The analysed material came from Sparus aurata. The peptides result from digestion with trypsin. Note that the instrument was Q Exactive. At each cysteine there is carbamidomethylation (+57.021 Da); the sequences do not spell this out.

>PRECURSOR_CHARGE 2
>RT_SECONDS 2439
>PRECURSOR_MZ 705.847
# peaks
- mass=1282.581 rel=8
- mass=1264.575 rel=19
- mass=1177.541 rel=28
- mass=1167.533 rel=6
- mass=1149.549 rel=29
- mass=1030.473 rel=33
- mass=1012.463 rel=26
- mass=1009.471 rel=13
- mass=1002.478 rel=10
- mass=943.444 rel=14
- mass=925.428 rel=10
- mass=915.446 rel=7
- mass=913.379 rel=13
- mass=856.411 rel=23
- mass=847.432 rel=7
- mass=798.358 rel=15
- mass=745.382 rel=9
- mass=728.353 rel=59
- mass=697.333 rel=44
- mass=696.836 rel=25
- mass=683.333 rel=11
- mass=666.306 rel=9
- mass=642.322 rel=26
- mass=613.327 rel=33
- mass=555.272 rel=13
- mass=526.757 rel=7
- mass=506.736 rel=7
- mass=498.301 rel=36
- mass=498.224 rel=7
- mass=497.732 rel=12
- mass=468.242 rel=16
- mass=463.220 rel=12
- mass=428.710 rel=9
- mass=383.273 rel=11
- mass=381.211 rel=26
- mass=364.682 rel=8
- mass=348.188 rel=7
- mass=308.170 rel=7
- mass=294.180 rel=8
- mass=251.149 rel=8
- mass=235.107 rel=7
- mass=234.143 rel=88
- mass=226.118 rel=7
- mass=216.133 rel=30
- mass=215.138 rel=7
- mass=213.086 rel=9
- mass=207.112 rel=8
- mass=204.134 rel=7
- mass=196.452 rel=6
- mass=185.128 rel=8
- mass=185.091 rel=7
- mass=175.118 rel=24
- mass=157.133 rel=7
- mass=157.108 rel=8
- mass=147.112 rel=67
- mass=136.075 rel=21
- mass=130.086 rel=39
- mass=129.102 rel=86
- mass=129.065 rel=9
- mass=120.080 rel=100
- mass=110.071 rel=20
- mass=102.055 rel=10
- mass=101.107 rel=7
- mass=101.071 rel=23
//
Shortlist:
1. RLLDDDQSSFSK (high)
Chemical formula: C59H95N17O23
Monoisotopic mass: 1409.6787 Da
Bond coverage: 9 of 11
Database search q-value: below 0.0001
Taxon: Sparus aurata
Neutral mass: 1409.679 Da
Interpreted peaks:
y1 147.112
y2 234.143
y3 381.211
y4 468.242
y5 555.272
y6 683.333
y7 798.358
y8 913.379
b3 383.273
b4 498.301
b5 613.327
b6 728.353
b6^2 364.682
b7 856.411
b7^2 428.710
b8 943.444
b9 1030.473
b10 1177.541
b11 1264.575
y1-H2O 129.102
y1-NH3 130.086
y2-H2O 216.133
y6-NH3 666.306
b8-H2O 925.428
b8-H2O^2 463.220
b9-H2O 1012.463
b9-H2O^2 506.736
a8 915.446
a9 1002.478
a10 1149.549
precursor-H2O^2 696.836
precursor-NH3^2 697.333
int. SF-CO 207.112
int. SF 235.107
imm Q 101.071
imm K 101.107
imm F 120.080